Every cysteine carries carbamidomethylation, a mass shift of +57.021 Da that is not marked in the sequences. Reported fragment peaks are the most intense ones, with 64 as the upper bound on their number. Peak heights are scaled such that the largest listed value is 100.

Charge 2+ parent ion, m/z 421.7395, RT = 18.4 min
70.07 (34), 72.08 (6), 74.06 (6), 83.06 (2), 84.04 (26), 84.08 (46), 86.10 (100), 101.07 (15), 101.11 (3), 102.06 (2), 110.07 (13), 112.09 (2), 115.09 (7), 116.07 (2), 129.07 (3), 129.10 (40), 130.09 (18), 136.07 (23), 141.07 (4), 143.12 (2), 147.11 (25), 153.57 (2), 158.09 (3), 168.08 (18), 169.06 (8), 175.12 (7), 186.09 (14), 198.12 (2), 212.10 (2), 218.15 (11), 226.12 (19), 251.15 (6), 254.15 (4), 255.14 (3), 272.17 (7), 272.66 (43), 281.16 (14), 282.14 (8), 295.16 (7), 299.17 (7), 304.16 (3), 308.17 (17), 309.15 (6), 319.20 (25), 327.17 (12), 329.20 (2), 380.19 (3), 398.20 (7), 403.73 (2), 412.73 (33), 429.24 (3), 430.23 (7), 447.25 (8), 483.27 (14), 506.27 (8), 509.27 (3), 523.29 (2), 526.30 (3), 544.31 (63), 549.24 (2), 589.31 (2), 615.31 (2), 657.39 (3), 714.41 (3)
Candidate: QGLPQTAK
Match probability: 0.99
PTMs: none
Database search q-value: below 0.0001
Neutral mass: 841.464 Da
Residues the ladder does not order: none
What each peak is:
  86.10 L/I immonium
  544.31 y5
  84.08 K-NH3 immonium
  272.66 y5++
  129.10 y1-H2O
  70.07 P immonium
  412.73 precursor-H2O++
  84.04 Q-NH3 immonium
  147.11 y1
  319.20 y3
  226.12 PQ internal
  168.08 b2-H2O
  130.09 y1-NH3
  101.07 a1
  186.09 b2
  281.16 b3-H2O
  327.17 PQT internal
  218.15 y2
  506.27 b5-H2O
  169.06 b2-NH3
  447.25 y4
  282.14 b3-NH3
  430.23 y4-NH3
  299.17 b3
  398.20 PQTA internal
  309.15 PQT-H2O internal
  74.06 T immonium
  158.09 a2
  526.30 y5-H2O
  429.24 y4-H2O
  657.39 y6
  714.41 y7
  101.11 K immonium
  329.20 y6++
  198.12 PQ-CO internal

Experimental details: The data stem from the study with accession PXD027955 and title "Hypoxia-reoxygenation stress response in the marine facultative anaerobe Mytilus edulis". Species of origin: Mytilus edulis. The sample was digested using trypsin. Data acquired on Q Exactive.